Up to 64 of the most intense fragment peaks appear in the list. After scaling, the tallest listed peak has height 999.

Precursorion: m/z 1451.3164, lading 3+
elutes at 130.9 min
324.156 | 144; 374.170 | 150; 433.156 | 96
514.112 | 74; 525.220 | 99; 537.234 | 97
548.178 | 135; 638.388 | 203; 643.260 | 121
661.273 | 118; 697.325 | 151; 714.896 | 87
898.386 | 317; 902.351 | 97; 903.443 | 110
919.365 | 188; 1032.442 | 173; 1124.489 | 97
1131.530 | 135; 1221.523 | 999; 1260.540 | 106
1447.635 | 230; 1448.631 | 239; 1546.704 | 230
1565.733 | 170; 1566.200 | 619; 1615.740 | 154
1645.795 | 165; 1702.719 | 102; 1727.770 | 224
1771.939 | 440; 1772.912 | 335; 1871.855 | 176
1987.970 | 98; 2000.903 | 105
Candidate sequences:
1) DTSEDIEELVEPVAAHGPKIEEEEQ[+0.9840]EPEPPEPFEYIDD - likely
Measured neutral mass: 4350.927 Da
Identified fragments:
internal PEP: 324.156
internal EPF: 374.170
b4: 433.156
y4: 525.220
internal PFEY: 537.234
b5: 548.178
b6-H2O: 643.260
b6: 661.273
internal PPEPFE: 697.325
y7: 898.386
b8: 919.365
b9: 1032.442
y9: 1124.489
y10: 1221.523
b11: 1260.540
y12: 1447.635
y25^2+: 1448.631
y27^2+: 1546.704
b28^2+: 1566.200
b31^2+: 1727.770
b18-H2O: 1871.855

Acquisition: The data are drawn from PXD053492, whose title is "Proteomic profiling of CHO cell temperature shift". In terms of species, the sample is from Cricetulus griseus. The proteins had been digested by trypsin. These are HCD spectra acquired on Orbitrap Eclipse.